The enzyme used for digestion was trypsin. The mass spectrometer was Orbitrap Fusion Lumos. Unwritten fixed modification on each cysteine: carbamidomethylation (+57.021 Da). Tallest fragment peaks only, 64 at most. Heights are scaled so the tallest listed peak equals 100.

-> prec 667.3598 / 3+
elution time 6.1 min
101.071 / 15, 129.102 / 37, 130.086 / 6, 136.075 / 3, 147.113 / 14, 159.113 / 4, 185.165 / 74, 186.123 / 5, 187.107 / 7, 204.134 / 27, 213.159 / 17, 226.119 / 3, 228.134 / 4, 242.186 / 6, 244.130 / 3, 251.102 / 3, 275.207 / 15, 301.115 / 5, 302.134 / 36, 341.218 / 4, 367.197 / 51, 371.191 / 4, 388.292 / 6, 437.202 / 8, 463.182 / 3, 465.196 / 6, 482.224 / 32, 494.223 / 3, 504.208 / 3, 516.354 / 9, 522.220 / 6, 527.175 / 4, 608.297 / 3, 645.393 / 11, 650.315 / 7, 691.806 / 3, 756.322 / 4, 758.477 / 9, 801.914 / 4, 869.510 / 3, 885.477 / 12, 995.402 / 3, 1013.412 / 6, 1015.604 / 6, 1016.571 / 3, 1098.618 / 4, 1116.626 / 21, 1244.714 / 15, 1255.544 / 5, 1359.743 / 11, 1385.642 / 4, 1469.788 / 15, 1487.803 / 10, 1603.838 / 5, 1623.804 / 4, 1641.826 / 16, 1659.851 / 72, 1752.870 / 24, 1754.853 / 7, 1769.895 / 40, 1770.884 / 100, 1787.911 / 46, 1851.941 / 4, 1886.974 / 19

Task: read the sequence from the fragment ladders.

The uncharged mass of the precursor at m/z 667.3598 (3+) is 1999.058 Da.

Beginning at water plus a proton (19.018), read the y ions from the C-terminus:
y1 147.113: +128.095 = K
y2 275.207: +128.094 = K
y3 388.292: +113.085 = L/I
y4 516.354: +128.062 = Q
y5 645.393: +129.039 = E
y6 758.477: +113.084 = L/I
y? 1116.626: +358.149 = a gap, not read here
y? 1244.714: +128.088 = K
y? 1359.743: +115.029 = D
y? 1487.803: +128.060 = Q
y? 1659.851: +172.048 = a mass that would fit D + G
y? 1787.911: +128.060 = Q
y? 1886.974: +99.063 = V
How far from the last y ion to MH+? 113.09 = L/I

Starting from a proton (1.007), the b series reads from the N-terminus:
b2 213.159: +212.152 = a mass that would fit L/I + V
b3 341.218: +128.059 = Q

Putting the steps together: LVQ[172.048 Da]QDK[358.149 Da]LEQLKK. This is not a full sequence. L stands for leucine or isoleucine, which have the same mass.

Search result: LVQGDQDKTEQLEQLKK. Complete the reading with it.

GD accounts for the 172.048 gap (calc. 172.048).
TEQ accounts for the 358.149 gap (calc. 358.149).
The whole peptide comes to 1999.059 Da, against 1999.058 measured.

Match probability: 0.99
What each peak is:
101.071: imm. Q
129.102: y1-18
130.086: y1-17
147.113: y1
185.165: a2
213.159: b2
228.134: int(VQ)
242.186: int(LK)
244.130: int(DK)
275.207: y2
301.115: int(QGD)
341.218: b3
371.191: int(EQL)
388.292: y3
516.354: y4
645.393: y5
758.477: y6
801.914: y13^2+
869.510: y7-17
1098.618: y9-18
1116.626: y9
1244.714: y10
1359.743: y11
1469.788: y12-18
1487.803: y12
1641.826: y14-18
1659.851: y14
1769.895: y15-18
1770.884: y15-17
1787.911: y15
1886.974: y16